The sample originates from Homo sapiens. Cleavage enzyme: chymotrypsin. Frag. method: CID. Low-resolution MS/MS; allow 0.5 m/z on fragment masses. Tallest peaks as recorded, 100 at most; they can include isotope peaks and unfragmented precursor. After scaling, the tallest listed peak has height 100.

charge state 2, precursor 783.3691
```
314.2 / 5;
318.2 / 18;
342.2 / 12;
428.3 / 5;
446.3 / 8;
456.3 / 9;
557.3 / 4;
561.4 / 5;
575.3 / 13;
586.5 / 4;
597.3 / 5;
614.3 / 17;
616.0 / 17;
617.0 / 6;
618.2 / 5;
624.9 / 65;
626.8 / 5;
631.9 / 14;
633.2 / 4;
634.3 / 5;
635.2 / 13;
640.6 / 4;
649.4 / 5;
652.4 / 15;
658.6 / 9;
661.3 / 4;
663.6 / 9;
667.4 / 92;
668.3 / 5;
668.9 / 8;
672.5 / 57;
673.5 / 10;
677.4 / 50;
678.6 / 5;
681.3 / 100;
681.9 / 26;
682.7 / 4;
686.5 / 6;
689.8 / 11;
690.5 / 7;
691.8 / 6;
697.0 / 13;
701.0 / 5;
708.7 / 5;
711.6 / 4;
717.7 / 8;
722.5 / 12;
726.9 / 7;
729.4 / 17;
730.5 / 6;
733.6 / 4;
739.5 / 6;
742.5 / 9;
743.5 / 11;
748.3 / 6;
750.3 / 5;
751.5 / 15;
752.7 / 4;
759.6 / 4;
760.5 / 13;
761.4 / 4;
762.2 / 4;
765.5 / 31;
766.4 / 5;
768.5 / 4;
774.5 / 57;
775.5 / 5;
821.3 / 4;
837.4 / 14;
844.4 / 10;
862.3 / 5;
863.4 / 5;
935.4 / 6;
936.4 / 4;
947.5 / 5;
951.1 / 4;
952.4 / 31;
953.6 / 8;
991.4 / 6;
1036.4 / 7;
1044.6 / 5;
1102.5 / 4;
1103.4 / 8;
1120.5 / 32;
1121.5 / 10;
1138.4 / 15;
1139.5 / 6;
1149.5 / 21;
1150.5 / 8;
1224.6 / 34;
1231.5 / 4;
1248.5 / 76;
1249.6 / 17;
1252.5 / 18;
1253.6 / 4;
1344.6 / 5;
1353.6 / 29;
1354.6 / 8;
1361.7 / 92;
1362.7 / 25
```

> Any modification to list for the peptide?
Yes: oxidation on M8.

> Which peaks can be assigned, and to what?
318.2 is y2 +IW | 446.3 is y3 +K | 575.3 is y4 +E | 722.5 is y5 +M(+15.99) | 837.4 is y6 +D | 952.4 is y7 +D | 1138.4 is y8 +W | 1252.5 is y9 +N | 626.8 is y9 2+ | 1353.6 is y10 +T | 677.4 is y10 2+ | 726.9 is y11 2+ +V | 314.2 is b3 +IVT | 614.3 is b5 +NW | 729.4 is b6 +D | 844.4 is b7 +D | 991.4 is b8 +M(+15.99) | 1120.5 is b9 +E | 1248.5 is b10 +K | 624.9 is b10 2+ | 1361.7 is b11 +I | 681.3 is b11 2+ | 557.3 is y4-H2O | 935.4 is y7-NH3 | 597.3 is b5-NH3 | 1102.5 is b9-H2O | 1103.4 is b9-NH3 | 1231.5 is b10-NH3 | 1344.6 is b11-NH3 | 774.5 is prec-H2O 2+ | 730.5 is b6 isotope | 936.4 is y7-NH3 isotope | 953.6 is y7 isotope | 1139.5 is y8 isotope | 1249.6 is b10 isotope | 1253.6 is y9 isotope | 1354.6 is y10 isotope | 1362.7 is b11 isotope

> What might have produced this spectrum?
{"IVTNWDDM(+15.99)EKIW": "confident, 99%"}

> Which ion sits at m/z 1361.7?
m/z 1361.7: b11, the first 11 residues (IVTNWDDMEKI), charge 1+.

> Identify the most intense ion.
m/z 681.3 is assigned as b11 2+, that is, the first 11 residues (IVTNWDDMEKI), charge 2+.

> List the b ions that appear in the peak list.
b3, b5, b6, b7, b8, b9, b10 and b11.

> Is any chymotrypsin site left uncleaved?
Yes, 1: after W5.